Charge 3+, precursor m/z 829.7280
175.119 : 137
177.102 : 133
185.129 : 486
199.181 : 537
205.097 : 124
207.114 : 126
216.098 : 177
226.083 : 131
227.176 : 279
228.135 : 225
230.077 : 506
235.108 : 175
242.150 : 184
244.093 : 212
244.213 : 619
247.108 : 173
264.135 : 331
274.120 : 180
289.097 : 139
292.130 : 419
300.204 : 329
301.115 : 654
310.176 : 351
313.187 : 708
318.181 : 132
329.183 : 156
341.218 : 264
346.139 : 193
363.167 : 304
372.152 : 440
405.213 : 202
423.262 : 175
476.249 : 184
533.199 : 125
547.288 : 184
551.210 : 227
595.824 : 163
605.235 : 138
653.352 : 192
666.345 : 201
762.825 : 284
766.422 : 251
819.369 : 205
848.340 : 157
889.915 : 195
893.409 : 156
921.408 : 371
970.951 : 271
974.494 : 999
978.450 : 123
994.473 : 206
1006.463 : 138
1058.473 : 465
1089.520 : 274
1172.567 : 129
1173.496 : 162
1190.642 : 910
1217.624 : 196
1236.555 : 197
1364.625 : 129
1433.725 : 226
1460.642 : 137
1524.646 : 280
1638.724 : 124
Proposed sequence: AIQYAVGFLC[+57.0215]QM[+15.9949]DPSHTELYK
Conf.: almost certain, 99%
Modifications: carbamidomethylation on C10 and oxidation on M12; Chemical formula: C111H167N27O34S2; Theoretical neutral mass: 2486.1610 Da; Precursor mass error: +0.5 ppm; Matched intensity: 37%; From protein: Sulfotransferase (EHI_092490, C4LV11); Position in protein: 34-54; Organism: Entamoeba histolytica; Precursor neutral mass: 2486.162 Da
Explained peaks:
mz,ion
974.49,y8
313.19,b3
185.13,b2
921.41,y15^2
310.18,y2
363.17,int. QYA
762.83,y12^2
1524.65,y12
1089.52,y9
970.95,y16^2
228.14,int. AVG
819.37,y13^2
405.21,int. IQY
1236.56,y10
653.35,y5
476.25,b4
547.29,b5
423.26,y3
1006.46,y17^2
1460.64,y12-64
318.18,int. GFL
1364.63,y11

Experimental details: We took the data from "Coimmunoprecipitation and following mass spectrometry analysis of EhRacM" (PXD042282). This sample is of Entamoeba histolytica HM-1:IMSS origin. Sample conditions: strain: HM-1:IMSS; material: trophozoites; genotype: HA-EhRacM overexpression; treatment: DSP crosslinking; medium: BIS medium; extract: anti-HA co-immunoprecipitation eluate. Proteins were subjected to digestion with trypsin. The data come from Orbitrap Fusion Lumos.